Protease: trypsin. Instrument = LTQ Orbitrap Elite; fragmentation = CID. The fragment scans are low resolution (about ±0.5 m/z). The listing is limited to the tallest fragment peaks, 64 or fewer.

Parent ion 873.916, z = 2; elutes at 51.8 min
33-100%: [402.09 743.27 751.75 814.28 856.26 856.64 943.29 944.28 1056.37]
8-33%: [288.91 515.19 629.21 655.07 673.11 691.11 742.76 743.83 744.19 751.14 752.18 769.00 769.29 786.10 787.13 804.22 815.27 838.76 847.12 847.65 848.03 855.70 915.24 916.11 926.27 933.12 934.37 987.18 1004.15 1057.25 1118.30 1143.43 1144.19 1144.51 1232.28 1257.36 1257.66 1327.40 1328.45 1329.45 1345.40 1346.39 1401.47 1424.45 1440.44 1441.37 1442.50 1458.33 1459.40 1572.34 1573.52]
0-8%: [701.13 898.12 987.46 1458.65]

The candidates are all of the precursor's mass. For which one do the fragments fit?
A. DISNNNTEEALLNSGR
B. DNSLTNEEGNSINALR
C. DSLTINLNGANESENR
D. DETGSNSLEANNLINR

D

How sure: 0.99
Annotation:
  943.29 y8
  814.28 y7
  743.27 y6
  751.75 y14 2+
  1056.37 y9
  944.28 y8 iso1
  402.09 y3
  916.11 b9-NH3
  933.12 b9
  1143.43 y10
  629.21 y5
  815.27 y7 iso1
  1345.40 b13
  288.91 y2
  1328.45 b13-NH3
  786.10 b8-H2O
  515.19 y4
  1346.39 b13 iso1
  1440.44 b14-H2O
  1057.25 y9 iso1
  804.22 b8
  1401.47 y13
  1257.36 y11
  1327.40 b13-H2O
  915.24 b9-H2O
  926.27 y8-NH3
  987.18 b10-NH3
  673.11 b7-H2O
  1232.28 b12
  1329.45 b13-NH3 iso1
  1118.30 b11
  1004.15 b10
  691.11 b7
  701.13 y13 2+
  1458.65 b14